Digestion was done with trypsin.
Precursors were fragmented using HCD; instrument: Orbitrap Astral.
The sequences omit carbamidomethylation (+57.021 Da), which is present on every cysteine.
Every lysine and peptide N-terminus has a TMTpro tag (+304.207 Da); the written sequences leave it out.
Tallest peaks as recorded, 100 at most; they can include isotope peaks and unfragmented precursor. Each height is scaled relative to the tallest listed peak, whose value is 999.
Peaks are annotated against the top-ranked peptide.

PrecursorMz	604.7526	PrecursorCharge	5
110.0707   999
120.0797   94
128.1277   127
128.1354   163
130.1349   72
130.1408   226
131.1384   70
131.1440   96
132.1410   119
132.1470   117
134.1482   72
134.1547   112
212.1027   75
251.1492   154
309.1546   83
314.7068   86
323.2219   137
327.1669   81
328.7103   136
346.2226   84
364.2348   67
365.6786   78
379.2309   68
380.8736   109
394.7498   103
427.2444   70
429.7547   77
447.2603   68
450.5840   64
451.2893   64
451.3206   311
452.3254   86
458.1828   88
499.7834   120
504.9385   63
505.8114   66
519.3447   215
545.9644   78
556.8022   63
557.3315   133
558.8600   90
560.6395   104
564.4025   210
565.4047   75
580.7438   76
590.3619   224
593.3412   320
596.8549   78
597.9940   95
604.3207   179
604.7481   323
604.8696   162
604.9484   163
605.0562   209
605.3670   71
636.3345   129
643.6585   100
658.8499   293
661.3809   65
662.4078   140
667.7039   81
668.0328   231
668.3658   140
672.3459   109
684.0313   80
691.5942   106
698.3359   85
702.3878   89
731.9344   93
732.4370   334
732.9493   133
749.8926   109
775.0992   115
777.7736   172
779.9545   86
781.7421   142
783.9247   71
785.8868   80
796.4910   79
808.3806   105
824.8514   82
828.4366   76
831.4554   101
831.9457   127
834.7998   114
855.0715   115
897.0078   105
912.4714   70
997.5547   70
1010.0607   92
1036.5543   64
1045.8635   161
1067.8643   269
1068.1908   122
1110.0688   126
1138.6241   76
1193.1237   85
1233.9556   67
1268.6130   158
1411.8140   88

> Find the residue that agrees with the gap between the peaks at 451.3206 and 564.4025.
The peaks are 113.0819 apart, matching leucine or isoleucine (L/I) with residue mass 113.0841.

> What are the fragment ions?
451.3206 is y1; 564.4025 is y2; 394.7498 is y4++; 451.2893 is y5++; 519.3447 is b2; 328.7103 is b3++; 379.2309 is b4++; 429.7547 is b5++; 658.8499 is b9++; 783.9247 is b11++; 560.6395 is b12+++; 897.0078 is b13++; 557.3315 is y7-NH3++; 662.4078 is y9-NH3++; 499.7834 is b7-H2O++; 556.8022 is b8-H2O++; 831.4554 is b12-H2O++; 831.9457 is b12-NH3++; 309.1546 is internal PQT-H2O; 327.1669 is internal PQT; 364.2348 is internal LHL; 110.0707 is immonium H; 128.1277 is tag reporter; 128.1354 is tag reporter; 130.1349 is tag reporter; 130.1408 is tag reporter; 131.1384 is tag reporter; 131.1440 is tag reporter; 132.1410 is tag reporter; 132.1470 is tag reporter; 134.1482 is tag reporter; 134.1547 is tag reporter; 452.3254 is y1 13C; 565.4047 is y2 13C

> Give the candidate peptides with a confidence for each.
* TLHTTASNWLHLIPQTLSHLK, 0.99

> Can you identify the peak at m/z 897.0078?
m/z 897.0078, ion b13++, the first 13 residues (TLHTTASNWLHLI), charge 2+.